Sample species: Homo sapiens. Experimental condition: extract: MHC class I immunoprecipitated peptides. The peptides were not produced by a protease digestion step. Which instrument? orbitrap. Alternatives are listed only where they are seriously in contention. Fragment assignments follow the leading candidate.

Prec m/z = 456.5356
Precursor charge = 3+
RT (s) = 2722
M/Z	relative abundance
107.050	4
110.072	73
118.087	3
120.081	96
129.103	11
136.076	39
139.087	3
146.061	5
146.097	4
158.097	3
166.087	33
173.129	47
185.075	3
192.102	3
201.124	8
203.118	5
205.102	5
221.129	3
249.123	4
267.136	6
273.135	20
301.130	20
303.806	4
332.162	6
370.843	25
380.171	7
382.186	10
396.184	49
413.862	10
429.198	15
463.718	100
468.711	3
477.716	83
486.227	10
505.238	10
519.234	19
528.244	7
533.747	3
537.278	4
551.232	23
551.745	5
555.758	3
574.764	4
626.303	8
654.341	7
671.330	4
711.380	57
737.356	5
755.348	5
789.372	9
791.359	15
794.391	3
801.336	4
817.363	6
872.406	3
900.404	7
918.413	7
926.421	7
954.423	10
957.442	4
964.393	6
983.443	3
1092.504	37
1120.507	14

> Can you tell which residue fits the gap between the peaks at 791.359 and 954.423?
The two peaks differ by 163.064; this matches tyrosine (Y), residue mass 163.063.

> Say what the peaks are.
110.072 is imm. H, 120.081 is imm. F, 136.076 is imm. Y, 166.087 is y1, 249.123 is y2-H2O, 267.136 is y2, 273.135 is a2, 301.130 is b2, 396.184 is b6^2, 468.711 is b7-H2O^2, 477.716 is b7^2, 551.232 is b8^2, 791.359 is b6, 954.423 is b7

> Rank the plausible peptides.
1. HYYRGNYM(+15.99)TF: high

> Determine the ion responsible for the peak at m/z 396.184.
The annotation at m/z 396.184 is b6^2, which stands for the first 6 residues (HYYRGN), charge 2+.

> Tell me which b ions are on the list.
b2, b6, b7 and b8.

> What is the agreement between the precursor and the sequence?
Referenced to the computed m/z of 456.5328, the error is +6.2 ppm.

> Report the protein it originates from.
ATP-binding cassette sub-family F member 1 (ABCF1, Q8NE71), residues 527 to 536.